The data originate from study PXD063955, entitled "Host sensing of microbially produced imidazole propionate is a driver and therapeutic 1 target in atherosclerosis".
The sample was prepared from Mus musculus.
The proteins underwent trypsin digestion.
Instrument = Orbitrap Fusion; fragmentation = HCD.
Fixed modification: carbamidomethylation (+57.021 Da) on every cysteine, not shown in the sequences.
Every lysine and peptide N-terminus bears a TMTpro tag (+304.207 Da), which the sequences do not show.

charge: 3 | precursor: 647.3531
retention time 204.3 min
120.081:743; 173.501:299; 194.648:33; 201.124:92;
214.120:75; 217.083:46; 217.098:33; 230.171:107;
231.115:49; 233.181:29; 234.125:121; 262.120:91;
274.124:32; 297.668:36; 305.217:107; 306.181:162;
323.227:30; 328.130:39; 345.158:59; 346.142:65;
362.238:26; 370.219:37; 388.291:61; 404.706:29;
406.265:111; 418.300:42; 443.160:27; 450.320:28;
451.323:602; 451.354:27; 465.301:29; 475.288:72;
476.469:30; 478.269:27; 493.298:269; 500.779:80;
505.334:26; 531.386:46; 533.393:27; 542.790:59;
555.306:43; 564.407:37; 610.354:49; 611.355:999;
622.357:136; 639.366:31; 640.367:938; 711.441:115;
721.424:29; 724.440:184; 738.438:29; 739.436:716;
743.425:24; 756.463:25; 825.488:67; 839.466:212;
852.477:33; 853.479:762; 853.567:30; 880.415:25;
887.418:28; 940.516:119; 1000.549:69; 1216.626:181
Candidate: TSFVNFTDICK
Estimated probability: 99%
Other possibilities: none found
Formula: C75[13C]14H140N16[15N]4O25S | Mass error: +0.2 ppm | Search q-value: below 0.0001 | Organism: Mus musculus
Fragment matches: 120.081 imm(F), 214.120 internal-VN, 217.083 internal-TD, 234.125 internal-NF-CO, 262.120 internal-NF, 274.124 internal-IC, 297.668 y2-NH3 2+, 305.217 intact tag, 306.181 y2 2+, 406.265 b1, 451.323 y1, 465.301 a2, 475.288 b2-H2O, 493.298 b2, 611.355 y2, 622.357 b3-H2O, 640.367 b3, 711.441 a4, 721.424 b4-H2O, 724.440 y3, 739.436 b4, 825.488 a5, 839.466 y4, 853.479 b5, 940.516 y5, 1000.549 b6, 1216.626 b8